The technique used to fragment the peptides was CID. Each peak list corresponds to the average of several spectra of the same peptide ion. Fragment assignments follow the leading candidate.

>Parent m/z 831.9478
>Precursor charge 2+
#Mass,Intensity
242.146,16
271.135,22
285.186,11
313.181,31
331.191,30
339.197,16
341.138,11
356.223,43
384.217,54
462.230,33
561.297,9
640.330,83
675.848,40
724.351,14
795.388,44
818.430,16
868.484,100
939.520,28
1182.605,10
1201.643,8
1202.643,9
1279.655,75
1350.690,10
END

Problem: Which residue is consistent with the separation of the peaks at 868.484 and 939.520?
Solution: The match is alanine (A): gap 71.036, residue mass 71.037.

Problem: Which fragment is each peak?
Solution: 242.146 [b3], 285.186 [a4], 313.181 [b4], 331.191 [y3], 341.138 [int(PDQ)], 356.223 [a5], 384.217 [b5], 462.230 [y4], 561.297 [y5], 640.330 [y12 2+], 675.848 [y13 2+], 724.351 [b8], 795.388 [b9], 868.484 [y8], 939.520 [y9], 1182.605 [y11], 1201.643 [b13], 1202.643 [b13 13C], 1279.655 [y12], 1350.690 [y13]

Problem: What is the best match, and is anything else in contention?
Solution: AGIAAPDQAPPLVMPSK, 99%